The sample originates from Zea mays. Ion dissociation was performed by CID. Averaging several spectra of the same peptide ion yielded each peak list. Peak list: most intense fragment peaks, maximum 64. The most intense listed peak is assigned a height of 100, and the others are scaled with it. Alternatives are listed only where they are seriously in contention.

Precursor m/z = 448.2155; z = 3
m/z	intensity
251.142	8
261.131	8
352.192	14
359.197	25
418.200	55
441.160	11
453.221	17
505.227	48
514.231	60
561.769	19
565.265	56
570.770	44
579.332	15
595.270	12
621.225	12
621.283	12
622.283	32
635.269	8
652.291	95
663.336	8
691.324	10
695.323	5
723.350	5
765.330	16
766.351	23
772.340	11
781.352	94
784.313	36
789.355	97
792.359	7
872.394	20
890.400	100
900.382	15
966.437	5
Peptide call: AMLHTHSFGADR [high, 99%]
PTMs: none
Molecular formula: C57H87N19O17S
Theoretical neutral mass: 1341.6248 Da
Intensity explained: 66%
Bonds covered: 7 of 11
Assignments:
890.400  y8
789.355  y7
652.291  y6
514.231  y9^2+
565.265  y5
418.200  y4
505.227  y9-H2O^2+
570.770  y10^2+
872.394  y8-H2O
561.769  y10-H2O^2+
453.221  b4
352.192  internal-LHT
691.324  b6
663.336  a6
635.269  y6-NH3
251.142  internal-LH